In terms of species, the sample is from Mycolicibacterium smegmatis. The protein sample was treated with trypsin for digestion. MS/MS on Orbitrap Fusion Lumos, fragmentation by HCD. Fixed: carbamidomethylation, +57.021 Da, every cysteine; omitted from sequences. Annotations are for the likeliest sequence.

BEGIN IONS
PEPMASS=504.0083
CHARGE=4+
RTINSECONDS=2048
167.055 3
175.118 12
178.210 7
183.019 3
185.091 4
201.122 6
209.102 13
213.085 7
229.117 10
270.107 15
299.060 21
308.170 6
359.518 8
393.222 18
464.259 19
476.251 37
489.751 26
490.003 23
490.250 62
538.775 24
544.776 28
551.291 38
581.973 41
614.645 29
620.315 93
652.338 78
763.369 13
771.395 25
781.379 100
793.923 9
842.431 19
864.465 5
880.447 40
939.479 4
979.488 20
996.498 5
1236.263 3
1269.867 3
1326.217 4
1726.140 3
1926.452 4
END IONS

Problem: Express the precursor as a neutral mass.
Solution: 2012.004 Da, which is the difference m/z − 1.00728 multiplied by 4.

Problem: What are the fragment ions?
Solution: 175.118 (y1), 185.091 (internal-PD-28), 201.122 (internal-VE-28), 209.102 (internal-AH), 213.085 (internal-PD), 229.117 (internal-VE), 270.107 (b3), 308.170 (internal-AHV), 393.222 (y3), 464.259 (y4), 489.751 (b10-18(2+)), 544.776 (y10(2+)), 551.291 (y5), 581.973 (y16(3+)), 620.315 (y17(3+)), 652.338 (y6), 763.369 (y7-18), 781.379 (y7), 880.447 (y8), 996.498 (b10)

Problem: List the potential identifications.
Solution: GPDGTLIRDAHVETSAFAR
Assignment confidence: high

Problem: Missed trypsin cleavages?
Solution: Missed cleavage count: 1; located after R8.

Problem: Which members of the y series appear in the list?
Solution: y1, y3, y4, y5, y6, y7, y8, y10, y16 and y17.

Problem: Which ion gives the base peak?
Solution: Identity of m/z 781.379: y7 - the last 7 residues (ETSAFAR), charge 1+.

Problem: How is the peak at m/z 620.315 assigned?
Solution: m/z 620.315 represents y17(3+), namely the last 17 residues (DGTLIRDAHVETSAFAR), charge 3+.